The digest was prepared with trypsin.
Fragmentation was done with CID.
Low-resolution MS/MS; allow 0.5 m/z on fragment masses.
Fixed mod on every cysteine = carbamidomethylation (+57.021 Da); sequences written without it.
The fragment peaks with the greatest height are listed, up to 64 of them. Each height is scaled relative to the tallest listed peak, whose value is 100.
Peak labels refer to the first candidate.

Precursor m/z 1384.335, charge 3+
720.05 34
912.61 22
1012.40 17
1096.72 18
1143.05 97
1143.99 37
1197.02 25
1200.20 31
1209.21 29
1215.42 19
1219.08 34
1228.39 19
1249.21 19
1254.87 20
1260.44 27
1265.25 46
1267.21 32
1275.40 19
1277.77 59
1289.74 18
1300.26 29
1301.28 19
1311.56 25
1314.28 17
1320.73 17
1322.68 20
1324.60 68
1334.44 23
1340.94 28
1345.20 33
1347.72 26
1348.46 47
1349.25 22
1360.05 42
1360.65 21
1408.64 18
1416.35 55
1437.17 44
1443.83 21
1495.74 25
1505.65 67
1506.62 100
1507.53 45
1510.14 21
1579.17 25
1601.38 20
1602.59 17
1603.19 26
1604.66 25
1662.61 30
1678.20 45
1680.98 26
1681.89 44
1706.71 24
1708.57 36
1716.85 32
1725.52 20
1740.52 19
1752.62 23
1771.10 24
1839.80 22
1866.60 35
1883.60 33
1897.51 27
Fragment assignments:
ion	m/z
y12	1408.64
y13	1505.65
y14	1604.66
y22++	1200.20
y27++	1437.17
y28++	1510.14
y30++	1603.19
b16	1752.62
b31++	1681.89
b32++	1725.52
b12-H2O	1360.65
b24-H2O++	1265.25
Shortlist:
  DIWFGTPEGEFVSMGVISDGN[Deamidated]SYGVPDDLLYSFPVVIK (prob. 50%)
  DIWFGTPEGEFVSMGVISDGNSYGVPDDLLYSFPVVIK with an M+1 precursor (prob. 10%)
Deamidation and a 13C precursor both add about 1 Da.
Precursor neutral mass: 4149.983 Da